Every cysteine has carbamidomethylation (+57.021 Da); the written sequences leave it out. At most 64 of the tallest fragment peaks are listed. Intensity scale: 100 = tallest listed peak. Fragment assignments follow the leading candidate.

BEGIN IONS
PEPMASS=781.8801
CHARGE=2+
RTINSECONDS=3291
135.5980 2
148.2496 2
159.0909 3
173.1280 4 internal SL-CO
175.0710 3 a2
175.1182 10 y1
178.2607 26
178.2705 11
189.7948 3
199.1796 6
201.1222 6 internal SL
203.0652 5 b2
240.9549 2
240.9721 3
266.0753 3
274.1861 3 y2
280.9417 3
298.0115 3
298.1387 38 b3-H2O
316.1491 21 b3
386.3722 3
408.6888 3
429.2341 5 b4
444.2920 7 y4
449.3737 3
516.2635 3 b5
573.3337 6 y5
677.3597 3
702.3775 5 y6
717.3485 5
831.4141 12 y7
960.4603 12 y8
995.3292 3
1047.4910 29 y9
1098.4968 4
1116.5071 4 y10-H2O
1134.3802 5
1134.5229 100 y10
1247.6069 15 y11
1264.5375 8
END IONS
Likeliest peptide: DSLISSEEEEGLVR
Confidence in the match: 99%
Modifications: none
Chemical formula: C64H107N17O28
Mass error: -1.0 ppm
Intensity explained: 74%
Source protein: Metabotropic glutamate receptor 5 (GRM5, A0A096MW30)
Residues: 115-128
Neutral mass: 1561.746 Da
Residues whose order the peaks leave open: D1-S2, G11-L12

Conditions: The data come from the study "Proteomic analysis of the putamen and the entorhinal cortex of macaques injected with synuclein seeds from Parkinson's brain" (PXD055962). Sample conditions: organism: Papio (baboon). Proteolytic enzyme: trypsin. Acquisition: HCD on Orbitrap Fusion Lumos.